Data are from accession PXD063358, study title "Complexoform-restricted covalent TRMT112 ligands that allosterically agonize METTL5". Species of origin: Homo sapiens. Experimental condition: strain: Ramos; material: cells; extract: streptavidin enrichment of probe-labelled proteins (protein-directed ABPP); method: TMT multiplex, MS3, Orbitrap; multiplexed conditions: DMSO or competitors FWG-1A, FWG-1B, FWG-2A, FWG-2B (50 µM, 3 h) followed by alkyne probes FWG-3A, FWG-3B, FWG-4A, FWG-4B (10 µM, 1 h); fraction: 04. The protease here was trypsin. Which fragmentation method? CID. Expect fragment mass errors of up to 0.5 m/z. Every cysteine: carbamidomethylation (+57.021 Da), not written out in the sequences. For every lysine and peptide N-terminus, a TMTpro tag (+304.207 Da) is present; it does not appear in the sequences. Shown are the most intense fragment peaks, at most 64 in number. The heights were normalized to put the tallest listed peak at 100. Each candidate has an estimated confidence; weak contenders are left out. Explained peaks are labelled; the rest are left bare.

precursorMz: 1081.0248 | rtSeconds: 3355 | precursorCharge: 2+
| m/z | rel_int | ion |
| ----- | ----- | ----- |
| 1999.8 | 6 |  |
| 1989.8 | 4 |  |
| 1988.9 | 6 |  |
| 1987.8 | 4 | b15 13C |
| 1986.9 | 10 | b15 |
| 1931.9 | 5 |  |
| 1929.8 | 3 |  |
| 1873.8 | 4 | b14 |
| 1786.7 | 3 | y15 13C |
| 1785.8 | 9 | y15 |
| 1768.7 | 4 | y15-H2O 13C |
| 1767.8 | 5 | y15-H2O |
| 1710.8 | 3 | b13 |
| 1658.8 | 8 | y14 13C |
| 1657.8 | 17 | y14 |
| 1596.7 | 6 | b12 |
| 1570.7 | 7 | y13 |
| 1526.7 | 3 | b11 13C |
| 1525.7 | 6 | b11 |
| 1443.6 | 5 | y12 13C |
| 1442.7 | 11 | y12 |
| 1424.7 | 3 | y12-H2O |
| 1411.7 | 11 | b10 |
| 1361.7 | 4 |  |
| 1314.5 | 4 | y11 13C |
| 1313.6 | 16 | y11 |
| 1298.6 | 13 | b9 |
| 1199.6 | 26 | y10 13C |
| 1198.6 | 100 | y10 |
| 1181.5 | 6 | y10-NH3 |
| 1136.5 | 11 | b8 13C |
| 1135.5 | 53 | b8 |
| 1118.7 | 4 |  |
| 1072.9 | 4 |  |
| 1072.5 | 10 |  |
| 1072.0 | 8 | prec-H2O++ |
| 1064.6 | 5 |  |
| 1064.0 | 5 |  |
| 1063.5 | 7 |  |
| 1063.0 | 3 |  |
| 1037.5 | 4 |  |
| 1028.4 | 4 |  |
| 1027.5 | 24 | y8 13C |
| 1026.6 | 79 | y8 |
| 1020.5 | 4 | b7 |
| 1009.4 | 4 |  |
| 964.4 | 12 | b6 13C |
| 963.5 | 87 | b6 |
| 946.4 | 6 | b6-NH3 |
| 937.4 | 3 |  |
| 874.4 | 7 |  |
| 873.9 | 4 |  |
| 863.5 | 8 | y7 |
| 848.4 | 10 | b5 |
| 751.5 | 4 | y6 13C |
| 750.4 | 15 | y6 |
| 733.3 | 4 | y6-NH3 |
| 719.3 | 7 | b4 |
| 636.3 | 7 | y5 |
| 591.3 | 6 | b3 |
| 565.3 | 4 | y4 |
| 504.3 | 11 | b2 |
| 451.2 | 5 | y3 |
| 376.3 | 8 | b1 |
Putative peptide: AQSQEDGDYINANYIR
Estimated confidence: 99%
Close rivals: none found
Elemental formula: C86[13C]7H142N24[15N]2O33; Calculated mass: 2160.0408 Da; Explained intensity: 88%; Bonds covered: 15 of 15; Neutral mass: 2160.035 Da; Order not fixed by the main ion series: none